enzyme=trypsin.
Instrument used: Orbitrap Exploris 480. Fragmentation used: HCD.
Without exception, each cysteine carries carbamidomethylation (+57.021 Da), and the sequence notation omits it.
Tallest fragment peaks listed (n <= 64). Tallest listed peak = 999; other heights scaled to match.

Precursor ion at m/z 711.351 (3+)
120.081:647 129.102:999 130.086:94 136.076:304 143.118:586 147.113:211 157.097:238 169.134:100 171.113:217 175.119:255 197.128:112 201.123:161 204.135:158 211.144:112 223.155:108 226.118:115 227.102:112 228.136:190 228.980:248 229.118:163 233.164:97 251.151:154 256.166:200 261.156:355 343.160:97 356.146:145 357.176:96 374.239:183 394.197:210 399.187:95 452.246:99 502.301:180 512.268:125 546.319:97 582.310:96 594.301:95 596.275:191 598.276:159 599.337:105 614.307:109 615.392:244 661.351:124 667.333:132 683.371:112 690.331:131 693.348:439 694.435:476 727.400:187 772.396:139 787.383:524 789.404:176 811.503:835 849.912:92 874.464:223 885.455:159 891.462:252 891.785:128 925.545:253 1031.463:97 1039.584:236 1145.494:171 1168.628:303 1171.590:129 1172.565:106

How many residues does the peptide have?
Number of residues: 19.

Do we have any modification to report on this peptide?
No, there is none to report.

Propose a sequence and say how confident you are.
SKPETAIFINDEPEEVEGK [99%]

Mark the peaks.
imm F (120.081); y1-H2O (129.102); y1-NH3 (130.086); y1 (147.113); b3²⁺ (157.097); y2 (204.135); internal IND (343.160); internal EPE (356.146); y7²⁺ (394.197); internal PETA (399.187); internal PETAI (512.268); b6 (614.307); y6 (690.331); b7 (727.400); y7 (787.383); b8 (874.464); y9 (1031.463); y10 (1145.494)